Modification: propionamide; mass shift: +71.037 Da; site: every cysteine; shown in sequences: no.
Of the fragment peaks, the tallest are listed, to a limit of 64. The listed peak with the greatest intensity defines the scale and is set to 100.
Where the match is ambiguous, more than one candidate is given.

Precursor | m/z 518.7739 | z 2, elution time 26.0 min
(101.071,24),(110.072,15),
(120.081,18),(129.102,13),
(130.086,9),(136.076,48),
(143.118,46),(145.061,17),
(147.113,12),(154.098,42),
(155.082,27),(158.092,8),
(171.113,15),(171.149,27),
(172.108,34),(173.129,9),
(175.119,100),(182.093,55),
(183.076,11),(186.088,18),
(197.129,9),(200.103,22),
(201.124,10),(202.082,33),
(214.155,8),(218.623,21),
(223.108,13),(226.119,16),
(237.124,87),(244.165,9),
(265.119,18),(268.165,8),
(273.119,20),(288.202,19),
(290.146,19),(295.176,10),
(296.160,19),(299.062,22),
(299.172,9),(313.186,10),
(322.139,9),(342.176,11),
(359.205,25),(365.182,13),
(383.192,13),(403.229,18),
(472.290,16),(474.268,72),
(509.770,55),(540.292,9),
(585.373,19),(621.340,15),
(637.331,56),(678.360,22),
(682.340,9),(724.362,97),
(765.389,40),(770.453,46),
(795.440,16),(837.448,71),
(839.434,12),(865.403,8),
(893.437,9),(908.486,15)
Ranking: {"QALSYAIDR": 0.99}
PTMs: none | Chemical formula: C45H73N13O15 | Calculated monoisotopic mass: 1035.5349 Da | Matched intensity: 50% | Backbone bonds with an ion: 8 of 8
Ion assignments:
(101.071,24) a_1,(110.072,15) none,
(120.081,18) none,(129.102,13) none,
(130.086,9) none,(136.076,48) imm(Y),
(143.118,46) none,(145.061,17) none,
(147.113,12) none,(154.098,42) none,
(155.082,27) none,(158.092,8) y_1-17,
(171.113,15) none,(171.149,27) none,
(172.108,34) a_2,(173.129,9) int. LS-28,
(175.119,100) y_1,(182.093,55) b_2-18,
(183.076,11) b_2-17,(186.088,18) none,
(197.129,9) none,(200.103,22) b_2,
(201.124,10) int. LS,(202.082,33) none,
(214.155,8) none,(218.623,21) none,
(223.108,13) none,(226.119,16) none,
(237.124,87) none,(244.165,9) none,
(265.119,18) none,(268.165,8) none,
(273.119,20) y_2-17,(288.202,19) none,
(290.146,19) y_2,(295.176,10) b_3-18,
(296.160,19) b_3-17,(299.062,22) none,
(299.172,9) none,(313.186,10) b_3,
(322.139,9) int. SYA,(342.176,11) none,
(359.205,25) none,(365.182,13) none,
(383.192,13) b_4-17,(403.229,18) y_3,
(472.290,16) none,(474.268,72) y_4,
(509.770,55) precursor-18^2,(540.292,9) none,
(585.373,19) none,(621.340,15) none,
(637.331,56) y_5,(678.360,22) none,
(682.340,9) none,(724.362,97) y_6,
(765.389,40) none,(770.453,46) none,
(795.440,16) none,(837.448,71) y_7,
(839.434,12) none,(865.403,8) none,
(893.437,9) none,(908.486,15) y_8
Further peaks fit a co-eluting peptide: SGGASGFLADR, 2+, precursor 519.26. Ions: 145.061 is b_2 | 202.082 is b_3 | 621.340 is y_5 | 678.360 is y_6 | 765.389 is y_7

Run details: Peptides were produced with trypsin as the protease. The measurements were made on Q Exactive.